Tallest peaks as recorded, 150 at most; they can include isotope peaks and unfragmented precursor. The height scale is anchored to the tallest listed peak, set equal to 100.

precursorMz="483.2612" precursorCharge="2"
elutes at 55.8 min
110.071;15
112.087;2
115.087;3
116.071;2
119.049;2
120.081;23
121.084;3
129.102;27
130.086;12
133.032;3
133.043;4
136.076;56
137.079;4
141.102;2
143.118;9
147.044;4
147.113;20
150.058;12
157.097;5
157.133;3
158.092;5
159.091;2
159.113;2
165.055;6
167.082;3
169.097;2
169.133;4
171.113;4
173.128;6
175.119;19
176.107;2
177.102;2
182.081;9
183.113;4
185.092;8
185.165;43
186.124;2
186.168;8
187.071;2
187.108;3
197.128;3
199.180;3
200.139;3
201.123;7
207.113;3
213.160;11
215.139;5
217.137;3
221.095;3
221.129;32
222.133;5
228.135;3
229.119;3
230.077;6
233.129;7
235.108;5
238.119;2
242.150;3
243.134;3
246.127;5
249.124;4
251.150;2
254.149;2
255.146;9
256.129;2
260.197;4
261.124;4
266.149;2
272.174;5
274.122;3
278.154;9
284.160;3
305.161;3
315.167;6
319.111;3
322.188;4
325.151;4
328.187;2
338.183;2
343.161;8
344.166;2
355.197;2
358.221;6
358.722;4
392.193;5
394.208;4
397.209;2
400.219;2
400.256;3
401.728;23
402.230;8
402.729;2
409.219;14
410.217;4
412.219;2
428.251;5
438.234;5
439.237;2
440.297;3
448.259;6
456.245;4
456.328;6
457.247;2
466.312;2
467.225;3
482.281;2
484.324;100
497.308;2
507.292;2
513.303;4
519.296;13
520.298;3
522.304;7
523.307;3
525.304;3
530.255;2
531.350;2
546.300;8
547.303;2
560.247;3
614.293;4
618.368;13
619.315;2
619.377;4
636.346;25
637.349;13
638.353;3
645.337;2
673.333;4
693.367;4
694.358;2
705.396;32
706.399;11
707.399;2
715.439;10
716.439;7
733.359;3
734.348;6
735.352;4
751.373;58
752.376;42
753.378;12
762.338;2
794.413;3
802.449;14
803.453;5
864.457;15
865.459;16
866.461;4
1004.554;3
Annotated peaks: 147.113 (y1 +K); 278.154 (y2 +M); 448.259 (y4 +GI); 519.296 (y5 +A); 618.368 (y6 +V); 705.396 (y7 +S); 802.449 (y8 +P); 401.728 (y8++); 261.124 (b2 +YP); 129.102 (y1-H2O); 130.086 (y1-NH3); 233.129 (a2); 228.135 (internal VAG); 242.150 (internal AGI); 266.149 (internal PSV-H2O); 284.160 (internal PSV); 315.167 (internal SVAG); 355.197 (internal PSVA); 412.219 (internal PSVAG); 525.304 (internal PSVAGI); 136.076 (Y immonium); 137.079 (Y immonium M+1); 402.230 (y8++ M+1); 402.729 (y8++ M+2); 520.298 (y5 M+1); 619.377 (y6 M+1); 706.399 (y7 M+1); 707.399 (y7 M+2); 803.453 (y8 M+1)
ID: YPSVAGIMK [firm, 99%]
Modified residues: none; Theoretical neutral mass: 964.5052 Da; Share of listed intensity explained: 26%; Cleavages seen: 7 of 8; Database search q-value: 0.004; Order taken from the database: G6-I7

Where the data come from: Peptides were produced with trypsin as the protease. Fragmentation: HCD; instrument: Orbitrap Exploris 480.